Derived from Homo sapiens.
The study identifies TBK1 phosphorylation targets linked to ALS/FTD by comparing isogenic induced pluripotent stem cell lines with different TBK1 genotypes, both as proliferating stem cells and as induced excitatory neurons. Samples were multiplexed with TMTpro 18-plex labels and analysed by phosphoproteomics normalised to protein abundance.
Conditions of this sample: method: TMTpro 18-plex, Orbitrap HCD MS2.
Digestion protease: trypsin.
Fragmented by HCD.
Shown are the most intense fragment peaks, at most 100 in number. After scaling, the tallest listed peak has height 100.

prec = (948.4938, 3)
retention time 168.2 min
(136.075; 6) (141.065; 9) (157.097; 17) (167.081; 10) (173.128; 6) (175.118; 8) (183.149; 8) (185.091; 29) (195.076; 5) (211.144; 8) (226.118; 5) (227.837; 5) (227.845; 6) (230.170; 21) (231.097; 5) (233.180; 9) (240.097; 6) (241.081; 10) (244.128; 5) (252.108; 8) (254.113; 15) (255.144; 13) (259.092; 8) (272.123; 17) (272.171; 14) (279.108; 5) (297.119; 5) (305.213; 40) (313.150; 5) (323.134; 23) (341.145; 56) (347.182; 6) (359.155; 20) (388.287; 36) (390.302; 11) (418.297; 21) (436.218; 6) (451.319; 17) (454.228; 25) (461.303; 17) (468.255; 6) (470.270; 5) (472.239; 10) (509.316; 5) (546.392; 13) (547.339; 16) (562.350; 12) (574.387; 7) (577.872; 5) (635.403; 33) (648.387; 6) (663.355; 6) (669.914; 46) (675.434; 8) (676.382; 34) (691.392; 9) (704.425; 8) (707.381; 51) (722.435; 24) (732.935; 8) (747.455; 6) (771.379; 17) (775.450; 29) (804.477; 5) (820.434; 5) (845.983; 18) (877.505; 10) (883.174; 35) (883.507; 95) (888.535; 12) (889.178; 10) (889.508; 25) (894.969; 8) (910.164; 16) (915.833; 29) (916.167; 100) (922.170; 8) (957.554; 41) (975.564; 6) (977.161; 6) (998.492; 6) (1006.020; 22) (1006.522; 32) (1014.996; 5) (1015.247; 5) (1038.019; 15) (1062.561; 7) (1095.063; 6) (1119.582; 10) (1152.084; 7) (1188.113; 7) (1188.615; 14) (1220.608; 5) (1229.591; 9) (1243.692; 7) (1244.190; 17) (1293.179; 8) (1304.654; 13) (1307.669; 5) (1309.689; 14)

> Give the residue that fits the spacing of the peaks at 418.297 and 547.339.
Observed difference: 129.042. Matching residue: glutamate (E). Residue mass: 129.043.

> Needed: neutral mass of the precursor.
Multiplying (m/z − 1.00728) by 3 gives a neutral mass of 2842.460 Da.

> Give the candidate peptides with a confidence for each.
(+304.21)-IEEVLS(+79.97)PEGS(+79.97)PSK(+304.21)SPSK(+304.21) (prob. 0.98)

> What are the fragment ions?
254.113 (int SPS-H2O), 272.123 (int SPS), 305.213 (tag ion), 390.302 (a1+), 418.297 (b1+), 451.319 (y1+), 547.339 (b2+), 577.872 (y5++), 635.403 (y3+), 648.387 (a3+), 669.914 (y7++), 676.382 (b3+), 704.425 (y4-H2O+), 722.435 (y4+), 732.935 (y9-H3PO4++), 747.455 (a4+), 775.450 (b4+), 845.983 (y11-H3PO4++), 888.535 (b5+), 894.969 (y11++), 915.833 (parent-H3PO4+++), 957.554 (b6-H3PO4+)

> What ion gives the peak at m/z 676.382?
Assignment for m/z 676.382: b3+, i.e. the first 3 residues (IEE), charge 1+.

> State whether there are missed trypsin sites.
1 (after K13).